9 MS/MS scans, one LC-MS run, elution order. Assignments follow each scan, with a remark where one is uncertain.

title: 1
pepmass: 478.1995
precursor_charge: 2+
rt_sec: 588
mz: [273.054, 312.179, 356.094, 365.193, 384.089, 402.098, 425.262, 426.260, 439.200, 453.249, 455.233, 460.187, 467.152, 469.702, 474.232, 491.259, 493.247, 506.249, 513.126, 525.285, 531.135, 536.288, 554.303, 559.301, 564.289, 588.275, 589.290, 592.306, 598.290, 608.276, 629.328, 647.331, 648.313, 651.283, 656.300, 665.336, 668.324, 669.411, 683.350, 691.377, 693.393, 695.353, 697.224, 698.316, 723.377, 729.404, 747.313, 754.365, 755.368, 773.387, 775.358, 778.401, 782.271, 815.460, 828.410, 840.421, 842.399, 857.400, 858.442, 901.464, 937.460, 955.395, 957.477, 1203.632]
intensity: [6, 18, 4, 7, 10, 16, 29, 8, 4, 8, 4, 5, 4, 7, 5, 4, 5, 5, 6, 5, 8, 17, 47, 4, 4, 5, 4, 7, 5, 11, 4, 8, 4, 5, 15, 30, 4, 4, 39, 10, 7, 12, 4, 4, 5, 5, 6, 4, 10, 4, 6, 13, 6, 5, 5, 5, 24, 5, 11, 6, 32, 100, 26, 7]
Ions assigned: 312.179 -> y2, 425.262 -> y3, 554.303 -> y4, 683.350 -> y5, 273.054 -> b2, 402.098 -> b3, 531.135 -> b4, 536.288 -> y4-H2O, 665.336 -> y5-H2O, 384.089 -> b3-H2O, 513.126 -> b4-H2O, 955.395 -> precursor
Top candidate: C[Pyro-carbamidomethyl]EEELHR - 55%
Neutral mass: 954.384 Da

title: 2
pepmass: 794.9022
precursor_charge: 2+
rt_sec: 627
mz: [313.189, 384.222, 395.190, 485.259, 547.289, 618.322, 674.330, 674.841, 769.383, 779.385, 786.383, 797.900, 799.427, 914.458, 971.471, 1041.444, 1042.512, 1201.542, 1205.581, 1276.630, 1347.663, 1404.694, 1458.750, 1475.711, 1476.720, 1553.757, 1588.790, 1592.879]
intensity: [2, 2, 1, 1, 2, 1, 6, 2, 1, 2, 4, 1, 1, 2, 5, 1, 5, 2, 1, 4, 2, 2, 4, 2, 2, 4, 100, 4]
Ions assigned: 799.427 -> y7, 914.458 -> y8, 971.471 -> y9, 1042.512 -> y10, 1205.581 -> y11, 1276.630 -> y12, 1347.663 -> y13, 674.330 -> y13^2, 1475.711 -> y14, 313.189 -> b3, 384.222 -> b4, 547.289 -> b5, 618.322 -> b6, 1201.542 -> b12, 786.383 -> precursor-NH3^2, 1588.790 -> precursor, 1476.720 -> y14+i
Top candidate: LQAAYAGDKAD[Dehydrated]DIQK - 40%; else LQAAYAGDKADD[Dehydrated]IQK - 40%; else LQAAYAGD[Dehydrated]KADDIQK - 10%
The peaks do not settle the modification site.
Protein match: Spectrin beta chain, non-erythrocytic 1 (Sptbn1, Q62261); Location: 1870-1884; Neutral mass: 1587.790 Da

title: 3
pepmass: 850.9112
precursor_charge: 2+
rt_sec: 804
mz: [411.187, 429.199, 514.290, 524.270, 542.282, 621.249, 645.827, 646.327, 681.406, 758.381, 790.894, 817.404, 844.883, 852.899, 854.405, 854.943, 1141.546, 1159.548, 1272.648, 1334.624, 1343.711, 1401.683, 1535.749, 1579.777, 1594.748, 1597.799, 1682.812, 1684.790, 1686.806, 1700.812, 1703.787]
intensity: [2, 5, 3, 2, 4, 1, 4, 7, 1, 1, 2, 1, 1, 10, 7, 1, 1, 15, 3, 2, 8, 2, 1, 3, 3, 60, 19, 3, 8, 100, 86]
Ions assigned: 1159.548 -> y9, 1272.648 -> y10, 1401.683 -> y11, 429.199 -> b4, 542.282 -> b5, 1141.546 -> y9-H2O, 411.187 -> b4-H2O, 524.270 -> b5-H2O, 514.290 -> a5
Top candidate: EGLELPEDEEEK[Formyl]KK - 20%; else EGLELPEDEEEKK[Formyl]K - 15%
The peaks do not settle the modification site.
Neutral mass: 1699.808 Da

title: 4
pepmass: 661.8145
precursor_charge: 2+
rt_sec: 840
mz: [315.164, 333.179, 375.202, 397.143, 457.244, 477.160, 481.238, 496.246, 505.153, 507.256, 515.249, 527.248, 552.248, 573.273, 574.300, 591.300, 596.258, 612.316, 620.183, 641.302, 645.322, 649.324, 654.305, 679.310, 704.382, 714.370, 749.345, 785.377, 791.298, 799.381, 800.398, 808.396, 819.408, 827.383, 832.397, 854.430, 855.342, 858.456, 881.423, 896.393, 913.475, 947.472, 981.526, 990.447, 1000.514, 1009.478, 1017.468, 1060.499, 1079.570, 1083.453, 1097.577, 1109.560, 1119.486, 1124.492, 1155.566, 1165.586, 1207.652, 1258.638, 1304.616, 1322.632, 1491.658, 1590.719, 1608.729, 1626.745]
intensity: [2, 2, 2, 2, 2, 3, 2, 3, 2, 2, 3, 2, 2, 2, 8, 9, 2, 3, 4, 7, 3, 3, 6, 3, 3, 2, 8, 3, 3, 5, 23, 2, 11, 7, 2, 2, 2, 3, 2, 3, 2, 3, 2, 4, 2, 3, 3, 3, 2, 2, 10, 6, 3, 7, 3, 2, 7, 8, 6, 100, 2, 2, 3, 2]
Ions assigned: 333.179 -> y3, 496.246 -> y4, 641.302 -> b5, 827.383 -> b6, 990.447 -> b7, 1119.486 -> b8, 315.164 -> y3-H2O
Top candidate: [Formyl]-RVDQNWYEGK - 30%
Neutral mass: 1321.614 Da

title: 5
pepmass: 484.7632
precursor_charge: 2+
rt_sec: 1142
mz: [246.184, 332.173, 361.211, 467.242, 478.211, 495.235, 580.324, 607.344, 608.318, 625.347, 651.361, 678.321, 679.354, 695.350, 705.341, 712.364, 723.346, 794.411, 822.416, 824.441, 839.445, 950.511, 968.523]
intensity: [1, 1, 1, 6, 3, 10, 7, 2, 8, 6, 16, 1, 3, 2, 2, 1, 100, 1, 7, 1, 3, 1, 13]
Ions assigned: 246.184 -> y2, 361.211 -> y3, 332.173 -> b2, 495.235 -> b3, 608.318 -> b4, 723.346 -> b5, 822.416 -> b6, 478.211 -> b3-NH3, 705.341 -> b5-H2O, 467.242 -> a3, 580.324 -> a4, 695.350 -> a5, 968.523 -> precursor
Top candidate: [Formyl]-RFYLDVK - 65%
Neutral mass: 967.512 Da

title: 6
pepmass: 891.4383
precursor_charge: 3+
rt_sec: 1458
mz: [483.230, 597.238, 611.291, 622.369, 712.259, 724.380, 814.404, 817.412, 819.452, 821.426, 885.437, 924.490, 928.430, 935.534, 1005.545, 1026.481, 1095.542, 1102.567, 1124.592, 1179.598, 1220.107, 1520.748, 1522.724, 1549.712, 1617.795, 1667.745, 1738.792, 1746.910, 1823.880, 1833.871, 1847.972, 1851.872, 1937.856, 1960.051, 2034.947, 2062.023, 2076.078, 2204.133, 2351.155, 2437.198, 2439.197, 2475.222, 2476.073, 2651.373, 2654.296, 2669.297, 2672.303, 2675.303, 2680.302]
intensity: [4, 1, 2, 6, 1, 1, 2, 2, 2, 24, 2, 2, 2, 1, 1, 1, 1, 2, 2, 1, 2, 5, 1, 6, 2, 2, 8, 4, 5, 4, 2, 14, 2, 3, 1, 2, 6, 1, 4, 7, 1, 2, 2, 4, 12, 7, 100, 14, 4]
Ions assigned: 483.230 -> y5, 611.291 -> y6, 724.380 -> y7, 821.426 -> y8, 1005.545 -> y10, 1520.748 -> y14, 817.412 -> y15^2, 1746.910 -> y16, 1847.972 -> y17, 924.490 -> y17^2, 2076.078 -> y19, 2204.133 -> y20, 1102.567 -> y20^2, 2351.155 -> y21, 597.238 -> b5, 712.259 -> b6, 1667.745 -> b14, 1738.792 -> b15, 1851.872 -> b16, 2062.023 -> b18, 1095.542 -> b19^2, 1833.871 -> b16-H2O, 1823.880 -> a16, 885.437 -> precursor-H2O^3, 2672.303 -> precursor
Top candidate: SFSM[Oxidation]QDLTLIRDEDALPLQGPD[Dehydrated]GR - 85%
Mods: oxidation on M4 and dehydration on D22; Backbone bonds with an ion: 14 of 23; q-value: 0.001; Protein match: Receptor expression-enhancing protein 2 (Reep2, Q8VCD6); Location: 150-173; Neutral mass: 2671.293 Da

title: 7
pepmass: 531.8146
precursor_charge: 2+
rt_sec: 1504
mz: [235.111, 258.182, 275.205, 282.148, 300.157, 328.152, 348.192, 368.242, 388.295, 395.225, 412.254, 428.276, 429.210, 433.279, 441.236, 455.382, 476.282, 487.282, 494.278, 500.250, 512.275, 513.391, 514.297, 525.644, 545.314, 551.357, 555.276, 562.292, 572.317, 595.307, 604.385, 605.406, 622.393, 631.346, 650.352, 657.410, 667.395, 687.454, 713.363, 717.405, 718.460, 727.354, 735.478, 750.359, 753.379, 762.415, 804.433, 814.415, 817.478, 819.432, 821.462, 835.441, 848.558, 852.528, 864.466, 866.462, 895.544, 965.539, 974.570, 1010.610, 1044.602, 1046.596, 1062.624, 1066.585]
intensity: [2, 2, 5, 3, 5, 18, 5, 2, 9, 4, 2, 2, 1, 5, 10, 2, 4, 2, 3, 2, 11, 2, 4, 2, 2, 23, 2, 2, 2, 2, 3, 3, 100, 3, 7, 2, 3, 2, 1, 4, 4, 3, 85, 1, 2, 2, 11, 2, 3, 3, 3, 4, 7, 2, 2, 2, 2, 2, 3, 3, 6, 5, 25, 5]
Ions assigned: 275.205 -> y2, 388.295 -> y3, 551.357 -> y4, 622.393 -> y5, 735.478 -> y6, 368.242 -> y6^2, 848.558 -> y7, 328.152 -> b3, 441.236 -> b4, 512.275 -> b5, 258.182 -> y2-NH3, 718.460 -> y6-NH3, 300.157 -> a3, 1062.624 -> precursor, 348.192 -> internal-IAY
Top candidate: [Formyl]-ADLIAYLKK - 90%
Mods: formylation on the N-terminus; Backbone bonds with an ion: 6 of 8; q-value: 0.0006; Protein match: Cytochrome c, somatic (Cycs, P62897); Location: 93-101; Neutral mass: 1061.615 Da

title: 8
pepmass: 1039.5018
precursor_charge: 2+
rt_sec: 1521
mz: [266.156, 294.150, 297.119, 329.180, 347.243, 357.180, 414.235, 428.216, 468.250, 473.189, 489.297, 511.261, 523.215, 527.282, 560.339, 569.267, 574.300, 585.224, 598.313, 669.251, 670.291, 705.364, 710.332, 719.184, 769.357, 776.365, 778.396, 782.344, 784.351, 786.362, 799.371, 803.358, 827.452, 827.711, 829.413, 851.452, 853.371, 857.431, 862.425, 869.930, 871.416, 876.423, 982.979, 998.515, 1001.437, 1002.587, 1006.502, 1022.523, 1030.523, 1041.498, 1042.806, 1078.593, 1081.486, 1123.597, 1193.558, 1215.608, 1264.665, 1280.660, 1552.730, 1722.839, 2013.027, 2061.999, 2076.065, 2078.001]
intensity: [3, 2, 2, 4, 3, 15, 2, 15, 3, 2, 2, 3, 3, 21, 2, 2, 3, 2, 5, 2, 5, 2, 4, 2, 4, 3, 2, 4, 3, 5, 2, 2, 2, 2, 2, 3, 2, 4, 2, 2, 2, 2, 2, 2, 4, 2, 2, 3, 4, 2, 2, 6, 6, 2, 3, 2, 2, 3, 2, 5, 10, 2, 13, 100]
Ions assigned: 489.297 -> y5, 560.339 -> y6, 851.452 -> y8, 1078.593 -> y11, 782.344 -> b8, 853.371 -> b9
Top candidate: N[Ammonia-loss]INADEAAAM[Oxidation]GAVYQAAALSK - 15%; else NIN[Ammonia-loss]ADEAAAM[Oxidation]GAVYQAAALSK - 15%
The peaks do not settle the modification site.
Neutral mass: 2076.989 Da

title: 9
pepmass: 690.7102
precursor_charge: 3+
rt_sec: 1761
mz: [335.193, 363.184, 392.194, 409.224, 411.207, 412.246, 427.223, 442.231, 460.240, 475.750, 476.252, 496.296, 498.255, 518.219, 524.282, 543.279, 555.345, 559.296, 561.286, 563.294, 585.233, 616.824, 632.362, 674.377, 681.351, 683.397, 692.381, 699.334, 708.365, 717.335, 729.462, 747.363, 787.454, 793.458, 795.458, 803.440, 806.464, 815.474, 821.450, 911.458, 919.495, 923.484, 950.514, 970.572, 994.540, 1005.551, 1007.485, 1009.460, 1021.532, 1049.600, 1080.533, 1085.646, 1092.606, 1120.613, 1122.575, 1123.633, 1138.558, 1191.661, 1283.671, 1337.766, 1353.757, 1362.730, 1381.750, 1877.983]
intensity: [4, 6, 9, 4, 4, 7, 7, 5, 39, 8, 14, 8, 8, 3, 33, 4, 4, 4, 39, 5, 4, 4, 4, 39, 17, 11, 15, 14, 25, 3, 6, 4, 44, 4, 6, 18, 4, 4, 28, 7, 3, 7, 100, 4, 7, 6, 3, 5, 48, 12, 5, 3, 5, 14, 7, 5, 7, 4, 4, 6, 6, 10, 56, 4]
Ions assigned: 363.184 -> y3, 460.240 -> y4, 561.286 -> y5, 674.377 -> y6, 787.454 -> y7, 950.514 -> y8, 1049.600 -> y9, 1362.730 -> y12, 524.282 -> b4, 708.365 -> b6, 821.450 -> b7, 475.750 -> b8^2, 1021.532 -> b9, 1120.613 -> b10, 1283.671 -> b11, 442.231 -> y4-H2O, 543.279 -> y5-H2O, 616.824 -> y11-NH3^2, 803.440 -> b7-H2O, 793.458 -> a7, 1092.606 -> a10, 498.255 -> internal-PSLEA
Top candidate: [Formyl]-REPLPSLEAVYLITPSEK - 70%
Neutral mass: 2069.109 Da

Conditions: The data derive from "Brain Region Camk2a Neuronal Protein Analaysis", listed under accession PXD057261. This sample is of Mus musculus origin. Camk2a+ excitatory neurons in mice were labelled in vivo with a cell-type-specific BONCAT tool (mutant PheRS expressed under Camk2a-Cre), brain regions were dissected, and labelled nascent proteins were enriched and analysed by LC-MS. These runs compare cortex from a BONCAT transgenic mouse with a wild-type background control to identify labelled neuronal proteins. Sample conditions: extract: BONCAT-labelled protein enrichment (DBCO beads). Enzyme: trypsin. Instrument = timsTOF Pro.